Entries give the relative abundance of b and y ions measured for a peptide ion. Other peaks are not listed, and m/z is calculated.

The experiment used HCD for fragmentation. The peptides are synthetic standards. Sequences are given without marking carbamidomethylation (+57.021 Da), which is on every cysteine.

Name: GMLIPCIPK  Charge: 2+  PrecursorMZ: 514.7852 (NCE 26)
147.113; 3% y1
189.069; 17% b2
244.166; 7% y2
302.153; 48% b3
307.670; 6% y5 2+
357.250; 2% y3
364.212; 2% y6 2+
415.237; 6% b4
517.280; 1% y4
614.333; 100% y5
727.417; 20% y6
840.501; 19% y7

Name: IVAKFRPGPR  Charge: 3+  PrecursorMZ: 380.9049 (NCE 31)
175.119; 12% y1
213.160; 4% b2
291.677; 1% y5 2+
329.193; 2% y3
365.211; 6% y6 2+
426.246; 8% y4
429.259; 10% y7 2+
464.777; 100% y8 2+
514.312; 40% y9 2+

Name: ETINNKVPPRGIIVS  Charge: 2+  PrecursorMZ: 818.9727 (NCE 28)
231.098; 3% b2
458.225; 3% b4
572.267; 5% b5
647.385; 5% y12 2+
700.362; 8% b6
703.928; 4% y13 2+
716.917; 11% b13 2+
754.451; 8% y14 2+
766.451; 14% b14 2+
799.431; 32% b7
838.515; 100% y8
937.583; 28% y9
1065.678; 7% y10
1179.721; 4% y11
1293.764; 4% y12

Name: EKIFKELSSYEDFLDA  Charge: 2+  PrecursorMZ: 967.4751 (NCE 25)
205.082; 7% y2
258.145; 5% b2
318.166; 9% y3
371.229; 11% b3
465.234; 9% y4
518.297; 9% b4
646.392; 9% b5
735.362; 39% b12 2+
775.435; 7% b6
808.896; 56% b13 2+
865.438; 64% b14 2+
872.367; 6% y7
888.519; 24% b7
922.951; 100% b15 2+
1046.431; 4% y9
1062.583; 6% b9
1225.646; 7% b10
1469.716; 8% b12
1563.721; 4% y13
1616.784; 10% b13

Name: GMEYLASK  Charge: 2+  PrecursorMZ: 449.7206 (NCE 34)
147.113; 39% y1
189.069; 51% b2
234.145; 96% y2
305.182; 100% y3
318.112; 10% b3
418.266; 51% y4
581.329; 48% y5
710.372; 61% y6

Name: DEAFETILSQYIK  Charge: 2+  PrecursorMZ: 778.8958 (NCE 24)
147.113; 21% y1
245.077; 72% b2
260.197; 11% y2
316.114; 100% b3
423.260; 17% y3
463.182; 25% b4
551.319; 15% y4
592.225; 17% b5
621.342; 7% y10 2+
638.351; 71% y5
656.861; 3% y11 2+
693.273; 17% b6
751.435; 87% y6
806.357; 12% b7
864.519; 40% y7
919.441; 8% b8
965.567; 82% y8
1006.473; 3% b9
1094.609; 86% y9
1134.531; 1% b10
1241.678; 43% y10
1297.595; 6% b11
1312.715; 18% y11
1410.679; 2% b12

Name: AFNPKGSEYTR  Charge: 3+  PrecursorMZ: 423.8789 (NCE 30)
175.119; 7% y1
219.113; 13% b2
220.119; 2% y3 2+
276.167; 7% y2
420.714; 27% y7 2+
439.230; 14% y3
469.241; 68% y8 2+
526.262; 23% y9 2+
568.273; 5% y4
599.796; 5% y10 2+
655.305; 11% y5
712.326; 100% y6
840.421; 19% y7
937.474; 11% y8

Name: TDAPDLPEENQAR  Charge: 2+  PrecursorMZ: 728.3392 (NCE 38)
175.119; 7% y1
217.082; 35% b2
246.156; 3% y2
288.119; 9% b3
374.215; 2% y3
422.201; 10% y7 2+
478.743; 2% y8 2+
488.258; 10% y4
500.199; 2% b5
584.783; 2% y10 2+
617.300; 12% y5
746.343; 8% y6
843.396; 100% y7
956.480; 18% y8
1071.506; 10% y9
1168.559; 11% y10
1239.596; 1% y11

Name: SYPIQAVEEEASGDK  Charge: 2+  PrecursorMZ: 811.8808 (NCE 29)
147.113; 9% y1
251.103; 7% b2
348.155; 7% b3
406.193; 4% y4
461.239; 3% b4
477.230; 7% y5
581.765; 8% y11 2+
606.273; 3% y6
660.335; 3% b6
686.833; 100% y13 2+
735.316; 7% y7
768.365; 10% y14 2+
864.358; 31% y8
963.427; 24% y9
1034.464; 35% y10
1146.531; 3% b10
1162.522; 39% y11
1275.606; 9% y12
1304.600; 3% b12
1372.659; 23% y13

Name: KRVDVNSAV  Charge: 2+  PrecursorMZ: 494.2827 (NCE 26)
118.086; 15% y1
189.123; 18% y2
276.155; 6% y3
285.203; 2% b2
356.709; 6% b6 2+
384.272; 1% b3
390.198; 2% y4
400.225; 36% b7 2+
435.743; 100% b8 2+
489.267; 2% y5
499.299; 12% b4
598.367; 11% b5
712.410; 25% b6
799.442; 21% b7
859.463; 2% y8
870.479; 25% b8

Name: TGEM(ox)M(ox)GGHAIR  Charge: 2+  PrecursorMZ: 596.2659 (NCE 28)
159.076; 21% b2
175.119; 88% y1
288.119; 37% b3
288.203; 48% y2
359.240; 62% y3
379.192; 5% y7 2+
417.149; 5% b8 2+
435.154; 26% b4
452.710; 93% y8 2+
496.299; 27% y4
517.231; 55% y9 2+
545.742; 78% y10 2+
553.320; 30% y5
582.190; 9% b5
610.342; 100% y6
639.211; 3% b6
757.377; 47% y7
833.292; 9% b8
1017.413; 23% b10
1033.455; 5% y9

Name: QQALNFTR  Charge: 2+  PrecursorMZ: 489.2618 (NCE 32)
175.119; 17% y1
257.124; 7% b2
276.167; 13% y2
423.235; 26% y3
537.278; 85% y4
650.362; 44% y5
721.399; 100% y6
849.458; 9% y7

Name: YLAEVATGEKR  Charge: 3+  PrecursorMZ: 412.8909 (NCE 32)
175.119; 33% y1
245.143; 4% y4 2+
277.155; 17% b2
295.666; 23% y5 2+
303.214; 43% y2
331.185; 27% y6 2+
348.192; 3% b3
380.719; 28% y7 2+
432.257; 4% y3
445.241; 8% y8 2+
477.234; 2% b4
480.759; 17% y9 2+
489.278; 40% y4
537.301; 2% y10 2+
590.326; 68% y5
661.363; 100% y6
760.431; 49% y7
889.474; 11% y8
960.511; 4% y9